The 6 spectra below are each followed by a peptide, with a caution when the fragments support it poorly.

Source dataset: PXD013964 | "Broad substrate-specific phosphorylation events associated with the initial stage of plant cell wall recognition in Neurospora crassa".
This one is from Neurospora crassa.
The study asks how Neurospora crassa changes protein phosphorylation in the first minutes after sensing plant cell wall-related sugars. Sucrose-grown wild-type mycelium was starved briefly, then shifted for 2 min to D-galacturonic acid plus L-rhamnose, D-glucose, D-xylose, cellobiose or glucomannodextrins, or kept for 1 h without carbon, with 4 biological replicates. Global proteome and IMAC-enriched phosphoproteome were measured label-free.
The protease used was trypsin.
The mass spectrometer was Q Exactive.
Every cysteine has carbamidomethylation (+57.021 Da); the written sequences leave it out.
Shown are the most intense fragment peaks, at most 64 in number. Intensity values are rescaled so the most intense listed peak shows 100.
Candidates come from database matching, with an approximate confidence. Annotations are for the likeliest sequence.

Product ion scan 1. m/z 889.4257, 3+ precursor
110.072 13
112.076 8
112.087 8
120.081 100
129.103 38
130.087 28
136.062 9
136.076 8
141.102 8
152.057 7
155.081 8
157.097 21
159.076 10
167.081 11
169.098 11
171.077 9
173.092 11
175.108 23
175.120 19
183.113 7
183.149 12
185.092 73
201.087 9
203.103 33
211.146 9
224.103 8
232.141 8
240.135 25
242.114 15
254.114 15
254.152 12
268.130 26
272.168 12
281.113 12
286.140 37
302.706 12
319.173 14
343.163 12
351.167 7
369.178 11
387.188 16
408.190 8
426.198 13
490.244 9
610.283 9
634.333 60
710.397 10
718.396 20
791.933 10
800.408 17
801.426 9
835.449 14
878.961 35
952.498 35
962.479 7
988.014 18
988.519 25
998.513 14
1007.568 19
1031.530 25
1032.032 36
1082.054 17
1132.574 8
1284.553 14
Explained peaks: 175.120 -> y1+, 232.141 -> y2+, 319.173 -> y3+, 634.333 -> y6+, 203.103 -> b2+, 800.408 -> y8-H3PO4+, 998.513 -> y10-H3PO4+, 718.396 -> y14-H3PO4++, 791.933 -> y15-H3PO4++, 835.449 -> y16-H3PO4++, 878.961 -> y17-H3PO4++, 952.498 -> y18-H3PO4++, 988.014 -> y19-H3PO4++, 1031.530 -> y20-H3PO4++, 1082.054 -> y21-H3PO4++, 1132.574 -> y22-H3PO4++, 185.092 -> b2-H2O+, 286.140 -> b3-H2O+, 387.188 -> b4-H2O+, 175.108 -> a2+, 141.102 -> internal PA-CO, 159.076 -> internal SA, 169.098 -> internal PA, 112.087 -> immonium R-NH3, 120.081 -> immonium F, 988.519 -> y19-H3PO4++ isotope, 1032.032 -> y20-H3PO4++ isotope
Peptide candidates:
#1 TTTTTSAFSSFPAIRPTPS[Phospho]PFASGR picked at isotope +1 (good)
Modifications: phosphorylation on S19 | Monoisotopic mass: 2664.2585 Da | Measured neutral mass: 2665.255 Da (M+1 peak)

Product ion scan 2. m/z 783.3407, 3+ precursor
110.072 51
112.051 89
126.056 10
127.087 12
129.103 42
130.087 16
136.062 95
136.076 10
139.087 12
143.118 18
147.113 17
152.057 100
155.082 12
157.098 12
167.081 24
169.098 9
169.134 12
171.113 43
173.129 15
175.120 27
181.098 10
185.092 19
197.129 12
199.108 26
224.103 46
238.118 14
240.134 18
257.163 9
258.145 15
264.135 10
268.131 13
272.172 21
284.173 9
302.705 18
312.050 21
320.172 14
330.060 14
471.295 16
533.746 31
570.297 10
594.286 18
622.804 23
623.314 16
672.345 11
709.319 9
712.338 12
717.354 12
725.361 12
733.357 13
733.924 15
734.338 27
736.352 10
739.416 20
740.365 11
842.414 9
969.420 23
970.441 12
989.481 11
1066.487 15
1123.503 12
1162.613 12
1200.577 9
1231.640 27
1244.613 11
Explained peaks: 175.120 -> y1+, 594.286 -> y6+, 709.319 -> y7+, 969.420 -> y9+, 1066.487 -> y10+, 533.746 -> y10++, 1123.503 -> y11+, 171.113 -> b2+, 258.145 -> b3+, 240.134 -> b3-H2O+, 143.118 -> a2+, 110.072 -> immonium H, 136.076 -> immonium Y
Peptide candidates:
#1 AVSPSHLQTS[Phospho]HGPPYDSSASSR (tentative)
#2 AVSPSHLQT[Phospho]SHGPPYDSSASSR (speculative)
#3 AVS[Phospho]PSHLQTSHGPPYDSSASSR (speculative)
#4 AVSPS[Phospho]HLQTSHGPPYDSSASSR (speculative)
Measured neutral mass: 2347.000 Da

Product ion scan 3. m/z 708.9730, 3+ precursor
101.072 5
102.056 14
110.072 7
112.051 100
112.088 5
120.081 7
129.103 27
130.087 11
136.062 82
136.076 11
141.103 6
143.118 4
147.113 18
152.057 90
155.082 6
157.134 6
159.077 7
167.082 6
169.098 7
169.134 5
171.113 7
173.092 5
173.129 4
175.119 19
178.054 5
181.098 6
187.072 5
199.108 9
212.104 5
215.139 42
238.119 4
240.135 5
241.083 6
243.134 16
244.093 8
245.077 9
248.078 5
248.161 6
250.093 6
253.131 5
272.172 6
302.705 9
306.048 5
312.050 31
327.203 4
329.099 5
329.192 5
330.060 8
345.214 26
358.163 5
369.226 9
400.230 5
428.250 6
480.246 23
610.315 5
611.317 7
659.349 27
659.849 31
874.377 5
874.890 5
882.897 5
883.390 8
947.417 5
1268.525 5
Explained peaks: 147.113 -> y1+, 248.161 -> y2+, 345.214 -> y3+, 874.377 -> y7+, 243.134 -> b2+, 358.163 -> b3+, 129.103 -> y1-H2O+, 130.087 -> y1-NH3+, 327.203 -> y3-H2O+, 428.250 -> y4-H3PO4+, 215.139 -> a2+, 102.056 -> immonium E, 112.088 -> immonium R-NH3, 120.081 -> immonium F, 136.076 -> immonium Y
Peptide candidates:
#1 IEDEYEGDRAAFNST[Phospho]PTK picked at isotope +2 (fair)
#2 IEDEYEGDRAAFNS[Phospho]TPTK picked at isotope +2 (speculative)
Measured neutral mass: 2123.897 Da (M+2 peak)

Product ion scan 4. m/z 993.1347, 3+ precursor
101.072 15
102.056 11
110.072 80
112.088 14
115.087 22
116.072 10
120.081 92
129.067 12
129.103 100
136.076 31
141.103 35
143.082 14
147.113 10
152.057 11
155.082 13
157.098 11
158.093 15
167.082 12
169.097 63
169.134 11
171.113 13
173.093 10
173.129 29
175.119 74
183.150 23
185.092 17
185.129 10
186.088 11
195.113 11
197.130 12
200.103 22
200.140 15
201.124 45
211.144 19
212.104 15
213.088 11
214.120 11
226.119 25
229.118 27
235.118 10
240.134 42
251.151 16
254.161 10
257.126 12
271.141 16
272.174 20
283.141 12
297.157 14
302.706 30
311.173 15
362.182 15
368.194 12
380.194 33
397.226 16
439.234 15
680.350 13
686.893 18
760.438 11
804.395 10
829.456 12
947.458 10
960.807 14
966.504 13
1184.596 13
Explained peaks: 175.119 -> y1+, 760.438 -> y8+, 380.194 -> b3+, 362.182 -> b6++, 158.093 -> y1-NH3+, 829.456 -> y9-H3PO4+, 966.504 -> y10-H3PO4+, 686.893 -> y14-H3PO4++, 102.056 -> a1+, 110.072 -> immonium H, 112.088 -> immonium R-NH3
Peptide candidates:
#1 ELHIETDHPM[Oxidation]TDAPPVLHS[Phospho]GLTGGISR picked at isotope +1 (tentative)
Measured neutral mass: 2976.382 Da (M+1 peak)

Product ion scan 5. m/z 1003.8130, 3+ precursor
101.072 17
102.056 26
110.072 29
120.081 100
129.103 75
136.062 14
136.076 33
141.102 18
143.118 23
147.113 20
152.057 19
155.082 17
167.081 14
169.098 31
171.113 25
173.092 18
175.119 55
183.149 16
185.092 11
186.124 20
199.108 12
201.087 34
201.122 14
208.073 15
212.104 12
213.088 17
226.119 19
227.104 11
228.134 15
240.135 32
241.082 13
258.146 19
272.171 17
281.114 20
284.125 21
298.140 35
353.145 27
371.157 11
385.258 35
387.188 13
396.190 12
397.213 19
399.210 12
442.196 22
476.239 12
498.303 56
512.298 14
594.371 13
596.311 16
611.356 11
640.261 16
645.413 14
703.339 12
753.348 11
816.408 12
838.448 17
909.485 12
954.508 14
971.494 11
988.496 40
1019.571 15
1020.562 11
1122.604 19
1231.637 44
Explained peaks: 147.113 -> y1+, 476.239 -> y4+, 988.496 -> y10+, 498.303 -> b4+, 838.448 -> b7+, 909.485 -> b8+, 129.103 -> y1-H2O+, 258.146 -> y2-H2O+, 387.188 -> y3-H2O+, 816.408 -> y8-H2O+, 101.072 -> immonium Q, 102.056 -> immonium E
Peptide candidates:
#1 LRIDPQDATGKDVSDS[Phospho]ELPGTSAVAEEK picked at isotope +1 (speculative)
#2 LRIDPQDATGKDVS[Phospho]DSELPGTSAVAEEK picked at isotope +1 (speculative)
#3 LRIDPQDAT[Phospho]GKDVSDSELPGTSAVAEEK picked at isotope +1 (speculative)
Measured neutral mass: 3008.417 Da (M+1 peak)

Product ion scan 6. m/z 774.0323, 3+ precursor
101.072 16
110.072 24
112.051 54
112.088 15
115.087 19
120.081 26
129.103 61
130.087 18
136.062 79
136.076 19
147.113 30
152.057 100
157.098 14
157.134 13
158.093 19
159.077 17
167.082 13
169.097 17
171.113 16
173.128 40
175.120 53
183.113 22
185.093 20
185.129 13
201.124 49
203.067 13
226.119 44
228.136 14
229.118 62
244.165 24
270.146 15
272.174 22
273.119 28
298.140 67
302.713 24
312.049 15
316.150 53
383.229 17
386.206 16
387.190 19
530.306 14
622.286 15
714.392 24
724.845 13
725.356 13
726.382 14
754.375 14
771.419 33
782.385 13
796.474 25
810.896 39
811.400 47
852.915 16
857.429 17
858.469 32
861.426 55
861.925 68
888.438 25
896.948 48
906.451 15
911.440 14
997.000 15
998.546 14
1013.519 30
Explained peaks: 175.120 -> y1+, 530.306 -> y6+, 714.392 -> y8+, 771.419 -> y9+, 386.206 -> y9++, 1013.519 -> y12+, 229.118 -> b2+, 316.150 -> b3+, 158.093 -> y1-NH3+, 754.375 -> y9-NH3+, 782.385 -> y18-H3PO4++, 810.896 -> y19-H3PO4++, 861.426 -> y20-H3PO4++, 896.948 -> y21-H3PO4++, 997.000 -> y23-H3PO4++, 298.140 -> b3-H2O+, 201.124 -> a2+, 228.136 -> internal GIG, 273.119 -> internal SGAG, 387.190 -> internal DSLA, 101.072 -> immonium Q, 112.088 -> immonium R-NH3, 811.400 -> y19-H3PO4++ isotope, 861.925 -> y20-H3PO4++ isotope
Peptide candidates:
#1 LDSLATGGRPGS[Phospho]NGGQGPSGAGIGR picked at isotope +1 (good)
Modifications: phosphorylation on S12 | Monoisotopic mass: 2318.0765 Da | Measured neutral mass: 2319.075 Da (M+1 peak)